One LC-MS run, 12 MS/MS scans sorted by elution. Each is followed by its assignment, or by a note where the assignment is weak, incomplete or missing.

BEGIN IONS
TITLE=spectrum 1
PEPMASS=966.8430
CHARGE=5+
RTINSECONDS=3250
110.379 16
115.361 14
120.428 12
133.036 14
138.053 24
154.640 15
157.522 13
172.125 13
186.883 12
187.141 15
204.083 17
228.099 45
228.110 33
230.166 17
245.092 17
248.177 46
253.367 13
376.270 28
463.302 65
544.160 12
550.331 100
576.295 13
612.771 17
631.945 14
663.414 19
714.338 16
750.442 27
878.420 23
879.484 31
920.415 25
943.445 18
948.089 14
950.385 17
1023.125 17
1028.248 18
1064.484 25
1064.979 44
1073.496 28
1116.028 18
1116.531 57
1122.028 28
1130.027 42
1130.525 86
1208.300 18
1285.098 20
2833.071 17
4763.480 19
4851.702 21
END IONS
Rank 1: (tmt)-SHSTYDHVRDQTVESSSLPM(ox)ESQEEEATENSTLESLSSK(tmt) with an M+1 precursor
Reliability: likely
Not ruled out: (tmt)-SHSTYDHVRDQTVESSSLPM(ox)ESQEEEATEN(deam)STLESLSSK(tmt) - long shot
The 1 Da shift has two readings: isotope or deamidation.
From protein: Metabotropic glycine receptor (Gpr158, Q8C419) | Protein positions: 817-855
Marked peaks (first sequence): [(376.270, "y1"), (463.302, "y2"), (550.331, "y3"), (663.414, "y4"), (750.442, "y5"), (879.484, "y6"), (920.415, "b6"), (714.338, "b10(2+)"), (878.420, "b13(2+)"), (1073.496, "b17(2+)"), (1130.027, "b18(2+)"), (1064.484, "b17-H2O(2+)"), (1064.979, "b17-NH3(2+)"), (230.166, "intact tag"), (1130.525, "b18(2+)+i")]

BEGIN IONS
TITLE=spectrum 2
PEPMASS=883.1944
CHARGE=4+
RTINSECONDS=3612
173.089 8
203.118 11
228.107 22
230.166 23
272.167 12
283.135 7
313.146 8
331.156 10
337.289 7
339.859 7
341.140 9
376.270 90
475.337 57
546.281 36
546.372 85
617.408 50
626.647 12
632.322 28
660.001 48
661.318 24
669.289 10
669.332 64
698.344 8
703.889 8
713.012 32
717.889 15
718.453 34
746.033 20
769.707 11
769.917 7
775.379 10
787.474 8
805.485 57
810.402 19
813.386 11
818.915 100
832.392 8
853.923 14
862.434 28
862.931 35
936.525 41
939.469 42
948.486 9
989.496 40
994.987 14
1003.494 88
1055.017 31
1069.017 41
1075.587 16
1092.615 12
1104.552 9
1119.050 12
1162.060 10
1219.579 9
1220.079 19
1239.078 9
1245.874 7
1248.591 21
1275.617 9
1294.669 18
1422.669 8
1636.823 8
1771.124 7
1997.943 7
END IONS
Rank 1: (tmt)-C(cam)RDGK(tmt)PYVSDSPGQMVSN(deam)GVMSTAAVK(tmt)
Reliability: very likely
Precursor error: -14.1 ppm | From protein: BTB/POZ domain-containing protein 8 (Btbd8, D3YUB6) | Protein positions: 746-772 | Stretches of unproven order: C1-D3, G4-K5, P6-V8, S9-D10, P12-G13
Marked peaks: [(376.270, "y1"), (475.337, "y2"), (546.372, "y3"), (617.408, "y4"), (718.453, "y5"), (805.485, "y6"), (936.525, "y7"), (1092.615, "y9"), (1294.669, "y11"), (661.318, "b3"), (1075.587, "b5"), (717.889, "b8(2+)"), (1636.823, "b10"), (818.915, "b10(2+)"), (546.281, "b10(3+)"), (862.434, "b11(2+)"), (939.469, "b13(2+)"), (626.647, "b13(3+)"), (1003.494, "b14(2+)"), (669.332, "b14(3+)"), (1069.017, "b15(2+)"), (713.012, "b15(3+)"), (746.033, "b16(3+)"), (1162.060, "b17(2+)"), (1219.579, "b18(2+)"), (813.386, "b18(3+)"), (832.392, "b19(3+)"), (787.474, "y6-H2O"), (810.402, "b10-NH3(2+)"), (853.923, "b11-NH3(2+)"), (994.987, "b14-NH3(2+)"), (1239.078, "b19-H2O(2+)"), (173.089, "internal-TA"), (283.135, "internal-PGQ"), (331.156, "internal-STAA"), (230.166, "intact tag"), (862.931, "b11(2+)+i"), (1220.079, "b18(2+)+i")]

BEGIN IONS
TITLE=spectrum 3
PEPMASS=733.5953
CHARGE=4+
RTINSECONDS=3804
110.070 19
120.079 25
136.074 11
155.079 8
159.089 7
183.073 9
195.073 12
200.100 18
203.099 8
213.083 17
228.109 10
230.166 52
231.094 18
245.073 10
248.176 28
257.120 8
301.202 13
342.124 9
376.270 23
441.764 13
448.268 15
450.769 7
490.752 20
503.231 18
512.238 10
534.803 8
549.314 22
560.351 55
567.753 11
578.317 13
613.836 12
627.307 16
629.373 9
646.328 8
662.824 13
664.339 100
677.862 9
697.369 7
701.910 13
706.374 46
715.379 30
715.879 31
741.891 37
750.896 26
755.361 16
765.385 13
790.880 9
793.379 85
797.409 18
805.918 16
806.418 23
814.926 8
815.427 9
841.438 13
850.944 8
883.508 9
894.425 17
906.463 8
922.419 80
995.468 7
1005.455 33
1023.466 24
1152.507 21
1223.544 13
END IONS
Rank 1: (tmt)-AFTDEETEAQAGQASWPRS(ph)PSK(tmt)
Reliability: very likely
Precursor error: -11.3 ppm | From protein: Dystrophia myotonica WD repeat-containing protein (Dmwd, Q08274) | Protein positions: 625-646 | Stretches of unproven order: G12-Q13, S15-W16, P17-S19, P20-S21
Marked peaks: [(376.270, "y1"), (560.351, "y3"), (490.752, "y6(2+)"), (627.307, "y8(2+)"), (662.824, "y9(2+)"), (755.361, "y11(2+)"), (790.880, "y12(2+)"), (301.202, "b1"), (448.268, "b2"), (549.314, "b3"), (664.339, "b4"), (793.379, "b5"), (922.419, "b6"), (1023.466, "b7"), (1152.507, "b8"), (1223.544, "b9"), (629.373, "y4-H3PO4"), (441.764, "y6-H3PO4(2+)"), (534.803, "y7-H3PO4(2+)"), (578.317, "y8-H3PO4(2+)"), (613.836, "y9-H3PO4(2+)"), (677.862, "y10-H3PO4(2+)"), (706.374, "y11-H3PO4(2+)"), (741.891, "y12-H3PO4(2+)"), (805.918, "y13-H3PO4(2+)"), (841.438, "y14-H3PO4(2+)"), (646.328, "b4-H2O"), (1005.455, "b7-H2O"), (765.385, "a5"), (894.425, "a6"), (995.468, "a7"), (200.100, "internal-AQ"), (203.099, "internal-ET-CO"), (213.083, "internal-ET-H2O"), (231.094, "internal-ET"), (245.073, "internal-DE"), (257.120, "internal-QAG"), (120.079, "Imm-F"), (159.089, "Imm-W"), (230.166, "intact tag"), (806.418, "y13-H3PO4(2+)+i")]

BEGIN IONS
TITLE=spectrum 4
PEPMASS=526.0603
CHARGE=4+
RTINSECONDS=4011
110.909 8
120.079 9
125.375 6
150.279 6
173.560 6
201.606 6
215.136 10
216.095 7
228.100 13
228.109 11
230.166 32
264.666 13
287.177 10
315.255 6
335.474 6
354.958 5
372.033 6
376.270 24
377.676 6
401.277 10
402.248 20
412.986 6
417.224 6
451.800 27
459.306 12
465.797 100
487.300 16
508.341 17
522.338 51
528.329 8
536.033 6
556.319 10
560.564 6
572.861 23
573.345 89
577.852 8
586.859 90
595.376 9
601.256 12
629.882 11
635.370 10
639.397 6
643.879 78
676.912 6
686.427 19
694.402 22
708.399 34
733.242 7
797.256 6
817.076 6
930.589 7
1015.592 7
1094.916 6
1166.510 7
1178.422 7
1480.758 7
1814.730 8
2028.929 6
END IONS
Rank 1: (tmt)-K(tmt)LTELENELNT(-h2o)K(tmt)
Reliability: very likely
Precursor error: -13.2 ppm | From protein: Afadin (Afdn, Q9QZQ1) | Protein positions: 1809-1820 | Stretches of unproven order: K1-T3
Marked peaks: [(376.270, "y1"), (459.306, "y2"), (573.345, "y3"), (287.177, "y3(2+)"), (686.427, "y4"), (401.277, "b3(2+)"), (930.589, "b4"), (465.797, "b4(2+)"), (522.338, "b5(2+)"), (586.859, "b6(2+)"), (643.879, "b7(2+)"), (708.399, "b8(2+)"), (556.319, "y3-NH3"), (577.852, "b6-H2O(2+)"), (635.370, "b7-NH3(2+)"), (215.136, "internal-LT"), (230.166, "intact tag")]

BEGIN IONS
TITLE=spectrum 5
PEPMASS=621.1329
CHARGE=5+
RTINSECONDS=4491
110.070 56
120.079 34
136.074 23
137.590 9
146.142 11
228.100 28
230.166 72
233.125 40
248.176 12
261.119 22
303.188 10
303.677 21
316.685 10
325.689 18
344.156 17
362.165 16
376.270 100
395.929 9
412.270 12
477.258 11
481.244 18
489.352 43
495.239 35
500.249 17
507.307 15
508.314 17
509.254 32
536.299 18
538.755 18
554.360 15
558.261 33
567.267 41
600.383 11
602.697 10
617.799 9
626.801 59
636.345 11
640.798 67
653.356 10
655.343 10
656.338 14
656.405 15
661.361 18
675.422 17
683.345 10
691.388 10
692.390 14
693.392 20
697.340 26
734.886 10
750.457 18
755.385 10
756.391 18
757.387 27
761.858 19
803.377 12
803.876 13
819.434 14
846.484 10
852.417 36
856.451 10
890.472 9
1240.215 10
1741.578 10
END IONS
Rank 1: K(tmt)YDTDHSGFIETEELK(tmt)NFLK(tmt)
Reliability: likely
Not ruled out: (tmt)-KYDTDHSGFIETEELK(tmt)NFLK(tmt) - long shot
Same sequence; the site is what is uncertain.
From protein: Calbindin (Calb1, P12658) | Protein positions: 109-128
Marked peaks (first sequence): [(376.270, "y1"), (489.352, "y2"), (750.457, "y4"), (554.360, "y5(2+)"), (675.422, "y7(2+)"), (636.345, "b3"), (852.417, "b5"), (495.239, "b6(2+)"), (538.755, "b7(2+)"), (567.267, "b8(2+)"), (640.798, "b9(2+)"), (697.340, "b10(2+)"), (761.858, "b11(2+)"), (558.261, "b8-H2O(2+)"), (803.377, "b12-H2O(2+)"), (803.876, "b12-NH3(2+)"), (600.383, "internal-ELK(tmt)"), (110.070, "Imm-H"), (120.079, "Imm-F"), (136.074, "Imm-Y"), (230.166, "intact tag")]

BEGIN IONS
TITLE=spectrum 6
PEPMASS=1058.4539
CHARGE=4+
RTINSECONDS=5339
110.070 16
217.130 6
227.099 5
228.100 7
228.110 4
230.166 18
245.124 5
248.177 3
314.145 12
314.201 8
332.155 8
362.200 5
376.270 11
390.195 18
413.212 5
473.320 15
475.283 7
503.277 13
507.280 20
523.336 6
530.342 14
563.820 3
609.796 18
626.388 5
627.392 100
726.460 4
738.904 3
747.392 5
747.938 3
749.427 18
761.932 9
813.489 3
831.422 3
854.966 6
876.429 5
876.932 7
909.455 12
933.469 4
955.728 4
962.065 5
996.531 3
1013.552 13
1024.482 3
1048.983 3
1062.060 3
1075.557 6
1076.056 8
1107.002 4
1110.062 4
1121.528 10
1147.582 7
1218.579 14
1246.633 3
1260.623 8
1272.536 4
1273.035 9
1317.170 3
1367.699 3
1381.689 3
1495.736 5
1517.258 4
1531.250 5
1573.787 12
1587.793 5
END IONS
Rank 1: (tmt)-C(cam)IPFWWK(tmt)C(cam)DTEDDC(cam)GDHSDEPPDC(cam)PEFK(tmt) with an M+1 precursor
Reliability: near certain
From protein: Prolow-density lipoprotein receptor-related protein 1 (Lrp1, Q91ZX7) | Protein positions: 3347-3374 | Stretches of unproven order: P3-F4, W6-K7, C8-D9, T10-D12, D13-D16, H17-E20, P25-E26
Marked peaks: [(376.270, "y1"), (523.336, "y2"), (749.427, "y4"), (909.455, "y5"), (1024.482, "y6"), (1121.528, "y7"), (1218.579, "y8"), (609.796, "y8(2+)"), (390.195, "b1"), (503.277, "b2"), (747.392, "b4"), (933.469, "b5"), (738.904, "b7(2+)"), (876.429, "b9(2+)"), (1048.983, "b12(2+)"), (1272.536, "b16(2+)"), (362.200, "a1"), (475.283, "a2"), (110.070, "Imm-H"), (230.166, "intact tag"), (876.932, "b9(2+)+i"), (1273.035, "b16(2+)+i")]

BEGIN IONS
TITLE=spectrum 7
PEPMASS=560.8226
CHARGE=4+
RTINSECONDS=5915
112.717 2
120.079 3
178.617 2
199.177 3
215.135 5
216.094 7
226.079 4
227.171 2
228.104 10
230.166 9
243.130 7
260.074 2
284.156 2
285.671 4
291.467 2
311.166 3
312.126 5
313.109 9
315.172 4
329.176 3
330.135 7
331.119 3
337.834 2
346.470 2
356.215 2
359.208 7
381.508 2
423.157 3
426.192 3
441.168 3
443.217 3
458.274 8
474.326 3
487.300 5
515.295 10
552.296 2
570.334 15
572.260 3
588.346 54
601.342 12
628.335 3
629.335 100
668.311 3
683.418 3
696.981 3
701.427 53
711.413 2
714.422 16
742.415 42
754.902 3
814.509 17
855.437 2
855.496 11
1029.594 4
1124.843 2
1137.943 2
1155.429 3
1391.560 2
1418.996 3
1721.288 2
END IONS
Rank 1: (tmt)-EVGNLLLENSQLLET(-h2o)K(tmt)
Reliability: likely
Not ruled out: (tmt)-EVGNLLLENSQLLE(-h2o)TK(tmt) - long shot
Same sequence; the site is what is uncertain.
From protein: C-Jun-amino-terminal kinase-interacting protein 3 (Mapk8ip3, Q9ESN9) | Protein positions: 420-435
Marked peaks (first sequence): [(588.346, "y3"), (701.427, "y4"), (814.509, "y5"), (1029.594, "y7"), (359.208, "b1"), (458.274, "b2"), (515.295, "b3"), (629.335, "b4"), (742.415, "b5"), (855.496, "b6"), (570.334, "y3-H2O"), (285.671, "y3-H2O(2+)"), (683.418, "y4-H2O"), (628.335, "y9-NH3(2+)"), (487.300, "a3"), (601.342, "a4"), (714.422, "a5"), (199.177, "internal-LL-CO"), (215.135, "internal-LE-CO"), (216.094, "internal-SQ"), (227.171, "internal-LL"), (243.130, "internal-LE"), (311.166, "internal-SQL-H2O"), (312.126, "internal-NSQ-H2O"), (313.109, "internal-ENS-H2O"), (329.176, "internal-SQL"), (330.135, "internal-NSQ"), (331.119, "internal-ENS"), (356.215, "internal-LLE"), (443.217, "internal-NSQL"), (230.166, "intact tag")]

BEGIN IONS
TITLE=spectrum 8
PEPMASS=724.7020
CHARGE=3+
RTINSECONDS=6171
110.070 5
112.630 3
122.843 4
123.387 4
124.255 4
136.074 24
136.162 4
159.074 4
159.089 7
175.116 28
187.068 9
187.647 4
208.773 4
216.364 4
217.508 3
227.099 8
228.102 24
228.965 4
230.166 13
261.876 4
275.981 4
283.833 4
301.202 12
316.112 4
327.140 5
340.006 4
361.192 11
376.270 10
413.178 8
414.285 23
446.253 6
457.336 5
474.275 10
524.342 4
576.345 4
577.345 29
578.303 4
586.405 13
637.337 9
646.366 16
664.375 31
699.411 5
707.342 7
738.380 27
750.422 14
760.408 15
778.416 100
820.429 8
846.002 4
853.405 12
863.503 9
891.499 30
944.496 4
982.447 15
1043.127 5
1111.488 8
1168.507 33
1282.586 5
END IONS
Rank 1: (tmt)-ALYSNILGEEN(deam)TYLWR
Reliability: near certain
Precursor error: -12.0 ppm | From protein: Solute carrier family 25 member 3 (Slc25a3, Q8VEM8) | Protein positions: 141-156 | Stretches of unproven order: none
Marked peaks: [(175.116, "y1"), (361.192, "y2"), (474.275, "y3"), (637.337, "y4"), (738.380, "y5"), (853.405, "y6"), (982.447, "y7"), (1111.488, "y8"), (1168.507, "y9"), (301.202, "b1"), (414.285, "b2"), (577.345, "b3"), (664.375, "b4"), (778.416, "b5"), (891.499, "b6"), (646.366, "b4-H2O"), (760.408, "b5-H2O"), (750.422, "a5"), (863.503, "a6"), (159.074, "internal-GE-CO"), (187.068, "internal-GE"), (136.074, "Imm-Y"), (159.089, "Imm-W"), (230.166, "intact tag")]

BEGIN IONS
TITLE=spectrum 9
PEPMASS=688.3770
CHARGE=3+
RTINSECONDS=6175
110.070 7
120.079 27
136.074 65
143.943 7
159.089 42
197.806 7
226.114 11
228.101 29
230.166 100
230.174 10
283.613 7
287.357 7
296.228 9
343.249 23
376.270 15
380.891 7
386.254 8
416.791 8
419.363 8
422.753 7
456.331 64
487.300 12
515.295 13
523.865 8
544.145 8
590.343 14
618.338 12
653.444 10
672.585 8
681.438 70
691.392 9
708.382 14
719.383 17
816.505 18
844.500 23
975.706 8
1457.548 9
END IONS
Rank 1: (tmt)-ILPQYLSNWTME(-h2o)K(tmt)
Reliability: likely
Not ruled out: (tmt)-ILPQYLSNWT(-h2o)MEK(tmt) - long shot
Same sequence; the site is what is uncertain.
From protein: Apoptosis-inducing factor 1, mitochondrial (Aifm1, Q9Z0X1) | Protein positions: 342-354
Marked peaks (first sequence): [(376.270, "y1"), (487.300, "y2"), (618.338, "y3"), (719.383, "y4"), (343.249, "b1"), (456.331, "b2"), (681.438, "b4"), (844.500, "b5"), (653.444, "a4"), (816.505, "a5"), (226.114, "internal-PQ"), (136.074, "Imm-Y"), (159.089, "Imm-W"), (230.166, "intact tag")]

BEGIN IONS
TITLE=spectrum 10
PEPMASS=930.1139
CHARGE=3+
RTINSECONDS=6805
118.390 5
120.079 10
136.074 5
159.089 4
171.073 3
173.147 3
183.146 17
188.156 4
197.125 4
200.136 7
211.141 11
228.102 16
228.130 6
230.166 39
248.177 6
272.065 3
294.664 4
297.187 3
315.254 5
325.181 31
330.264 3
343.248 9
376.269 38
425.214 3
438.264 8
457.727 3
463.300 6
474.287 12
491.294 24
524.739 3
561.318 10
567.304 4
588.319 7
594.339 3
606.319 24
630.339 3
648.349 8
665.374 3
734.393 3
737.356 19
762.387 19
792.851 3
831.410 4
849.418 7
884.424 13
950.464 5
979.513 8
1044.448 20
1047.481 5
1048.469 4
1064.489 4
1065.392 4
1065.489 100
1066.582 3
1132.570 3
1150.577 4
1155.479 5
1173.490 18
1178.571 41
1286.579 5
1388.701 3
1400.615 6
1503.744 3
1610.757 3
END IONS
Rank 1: (tmt)-LMSSNSTDLPLNIEC(cam)FMN(deam)DK(tmt)
Reliability: near certain
Precursor error: -12.0 ppm | From protein: Heat shock protein 105 kDa (Hsph1, Q61699) | Protein positions: 276-295 | Stretches of unproven order: P10-L11
Marked peaks: [(376.269, "y1"), (491.294, "y2"), (606.319, "y3"), (737.356, "y4"), (884.424, "y5"), (1044.448, "y6"), (1173.490, "y7"), (1286.579, "y8"), (1400.615, "y9"), (1610.757, "y11"), (343.248, "b1"), (474.287, "b2"), (561.318, "b3"), (648.349, "b4"), (762.387, "b5"), (849.418, "b6"), (950.464, "b7"), (1065.489, "b8"), (1178.571, "b9"), (1388.701, "b11"), (1155.479, "y7-H2O"), (630.339, "b4-H2O"), (831.410, "b6-H2O"), (1047.481, "b8-H2O"), (1048.469, "b8-NH3"), (315.254, "a1"), (734.393, "a5"), (1150.577, "a9"), (183.146, "internal-LP-CO"), (200.136, "internal-LN-CO"), (211.141, "internal-LP"), (228.130, "internal-LN"), (325.181, "internal-PLN"), (438.264, "internal-LPLN"), (567.304, "internal-PLNIE"), (120.079, "Imm-F"), (230.166, "intact tag")]

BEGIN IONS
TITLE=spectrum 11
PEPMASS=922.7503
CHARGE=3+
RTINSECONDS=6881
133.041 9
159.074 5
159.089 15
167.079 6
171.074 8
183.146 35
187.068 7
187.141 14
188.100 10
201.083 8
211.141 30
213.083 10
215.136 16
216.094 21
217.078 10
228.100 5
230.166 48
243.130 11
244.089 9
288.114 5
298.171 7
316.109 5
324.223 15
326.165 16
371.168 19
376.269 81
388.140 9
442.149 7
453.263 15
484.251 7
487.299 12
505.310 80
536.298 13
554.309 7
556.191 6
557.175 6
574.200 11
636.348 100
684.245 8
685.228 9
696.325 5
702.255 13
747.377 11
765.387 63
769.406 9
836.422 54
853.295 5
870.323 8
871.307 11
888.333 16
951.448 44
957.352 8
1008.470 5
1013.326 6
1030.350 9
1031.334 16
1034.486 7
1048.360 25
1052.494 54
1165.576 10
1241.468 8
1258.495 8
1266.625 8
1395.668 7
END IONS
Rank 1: NTGDADQWC(cam)PLLETLTDAEMEK(tmt)
Reliability: near certain
Precursor error: -15.8 ppm | From protein: SWI/SNF-related matrix-associated actin-dependent regulator of chromatin subfamily B member 1 (Smarcb1, Q9Z0H3) | Protein positions: 342-363 | Stretches of unproven order: N1-T2, G3-D4, A5-D6, P10-L11
Marked peaks: [(376.269, "y1"), (505.310, "y2"), (636.348, "y3"), (765.387, "y4"), (836.422, "y5"), (951.448, "y6"), (1052.494, "y7"), (1165.576, "y8"), (1266.625, "y9"), (1395.668, "y10"), (216.094, "b2"), (388.140, "b4"), (574.200, "b6"), (702.255, "b7"), (888.333, "b8"), (1048.360, "b9"), (1258.495, "b11"), (487.299, "y2-H2O"), (747.377, "y4-H2O"), (1034.486, "y7-H2O"), (442.149, "b5-NH3"), (556.191, "b6-H2O"), (557.175, "b6-NH3"), (684.245, "b7-H2O"), (685.228, "b7-NH3"), (870.323, "b8-H2O"), (871.307, "b8-NH3"), (1030.350, "b9-H2O"), (1031.334, "b9-NH3"), (1241.468, "b11-NH3"), (188.100, "a2"), (159.074, "internal-TG"), (183.146, "internal-PL-CO"), (187.068, "internal-DA"), (187.141, "internal-TL-CO"), (201.083, "internal-AE"), (211.141, "internal-PL"), (215.136, "internal-TL"), (217.078, "internal-TD"), (243.130, "internal-LE"), (244.089, "internal-DQ"), (288.114, "internal-TDA"), (316.109, "internal-DAE"), (324.223, "internal-PLL"), (371.168, "internal-C(cam)PL"), (453.263, "internal-PLLE"), (484.251, "internal-C(cam)PLL"), (554.309, "internal-PLLET"), (133.041, "Imm-C(cam)"), (159.089, "Imm-W"), (230.166, "intact tag")]

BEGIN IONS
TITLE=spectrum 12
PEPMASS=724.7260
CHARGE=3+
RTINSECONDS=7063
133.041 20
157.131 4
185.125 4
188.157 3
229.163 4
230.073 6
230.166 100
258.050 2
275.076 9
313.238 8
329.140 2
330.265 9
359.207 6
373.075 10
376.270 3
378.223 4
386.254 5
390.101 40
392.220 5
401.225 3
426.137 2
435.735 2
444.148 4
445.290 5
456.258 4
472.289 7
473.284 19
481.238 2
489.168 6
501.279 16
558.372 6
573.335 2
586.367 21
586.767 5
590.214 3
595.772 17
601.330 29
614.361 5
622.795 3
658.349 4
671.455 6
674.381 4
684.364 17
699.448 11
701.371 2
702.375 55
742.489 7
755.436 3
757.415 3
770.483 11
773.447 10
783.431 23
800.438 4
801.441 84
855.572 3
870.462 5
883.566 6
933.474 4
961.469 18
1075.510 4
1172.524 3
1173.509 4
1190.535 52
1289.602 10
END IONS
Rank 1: (tmt)-ELETVC(cam)NDVLALLD(-h2o)K(tmt)
Reliability: very likely
Precursor error: -16.2 ppm | From protein: 14-3-3 protein eta (Ywhah, P68510) | Protein positions: 92-106 | Stretches of unproven order: none
Marked peaks: [(376.270, "y1"), (473.284, "y2"), (586.367, "y3"), (699.448, "y4"), (770.483, "y5"), (883.566, "y6"), (359.207, "b1"), (472.289, "b2"), (601.330, "b3"), (702.375, "b4"), (801.441, "b5"), (961.469, "b6"), (1075.510, "b7"), (1190.535, "b8"), (1289.602, "b9"), (456.258, "y2-NH3"), (684.364, "b4-H2O"), (783.431, "b5-H2O"), (1172.524, "b8-H2O"), (1173.509, "b8-NH3"), (573.335, "a3"), (674.381, "a4"), (773.447, "a5"), (933.474, "a6"), (157.131, "internal-LA-CO"), (185.125, "internal-LA"), (230.073, "internal-ND"), (275.076, "internal-C(cam)N"), (329.140, "internal-NDV"), (390.101, "internal-C(cam)ND"), (489.168, "internal-VC(cam)ND"), (133.041, "Imm-C(cam)"), (230.166, "intact tag")]

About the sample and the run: Taxonomy: Mus musculus. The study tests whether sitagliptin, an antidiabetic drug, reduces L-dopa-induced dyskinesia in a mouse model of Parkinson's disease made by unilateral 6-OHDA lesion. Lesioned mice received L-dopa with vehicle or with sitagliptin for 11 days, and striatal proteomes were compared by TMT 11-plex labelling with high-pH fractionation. Experimental condition: run type: fraction series; material: striatum; mixed conditions: vehicle + L-dopa and sitagliptin + L-dopa; fraction: fraction 03. The peptides result from digestion with trypsin. The measurements used Orbitrap Exploris 240 as the mass spectrometer and HCD for fragmentation.